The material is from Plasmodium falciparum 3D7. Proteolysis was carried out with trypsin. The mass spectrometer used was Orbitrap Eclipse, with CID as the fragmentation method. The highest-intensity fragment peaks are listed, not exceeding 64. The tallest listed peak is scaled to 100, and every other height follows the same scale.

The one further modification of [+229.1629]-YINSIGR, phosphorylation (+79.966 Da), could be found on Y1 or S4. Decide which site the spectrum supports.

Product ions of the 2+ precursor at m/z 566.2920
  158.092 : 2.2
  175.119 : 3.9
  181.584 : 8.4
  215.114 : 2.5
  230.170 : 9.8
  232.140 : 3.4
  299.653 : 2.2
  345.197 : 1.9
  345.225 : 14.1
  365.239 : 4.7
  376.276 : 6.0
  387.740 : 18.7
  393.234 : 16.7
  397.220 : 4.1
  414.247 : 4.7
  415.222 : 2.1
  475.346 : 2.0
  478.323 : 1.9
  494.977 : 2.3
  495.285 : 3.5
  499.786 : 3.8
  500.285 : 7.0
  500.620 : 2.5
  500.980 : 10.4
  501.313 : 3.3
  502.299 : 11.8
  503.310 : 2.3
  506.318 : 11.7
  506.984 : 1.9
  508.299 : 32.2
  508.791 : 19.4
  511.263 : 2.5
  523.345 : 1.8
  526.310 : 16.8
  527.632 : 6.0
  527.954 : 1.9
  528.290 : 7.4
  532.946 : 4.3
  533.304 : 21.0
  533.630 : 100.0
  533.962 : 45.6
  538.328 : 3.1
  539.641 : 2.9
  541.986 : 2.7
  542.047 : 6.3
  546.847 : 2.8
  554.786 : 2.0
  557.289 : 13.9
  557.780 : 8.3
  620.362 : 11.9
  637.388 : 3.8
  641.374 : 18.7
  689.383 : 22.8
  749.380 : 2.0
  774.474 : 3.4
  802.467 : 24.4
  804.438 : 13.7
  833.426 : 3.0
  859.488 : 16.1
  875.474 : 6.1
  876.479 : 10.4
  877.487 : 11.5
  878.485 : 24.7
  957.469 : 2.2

Take b1 at 393.234, b2 at 506.318 and b3 at 620.362: this evidence fits S4 and not Y1. Site = S4; peptide = [+229.1629]-YINS[+79.9663]IGR.

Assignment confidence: near certain
Assignments: 158.092 [y1-NH3], 175.119 [y1], 215.114 [y2-NH3], 230.170 [whole tag], 232.140 [y2], 345.225 [y3], 365.239 [a1], 393.234 [b1], 414.247 [y4-H3PO4], 478.323 [a2], 506.318 [b2], 528.290 [y5-H3PO4], 557.289 [precursor-H2O^2], 557.780 [precursor-NH3^2], 620.362 [b3], 641.374 [y6-H3PO4], 689.383 [b4-H3PO4], 802.467 [b5-H3PO4], 859.488 [b6-H3PO4], 957.469 [b6]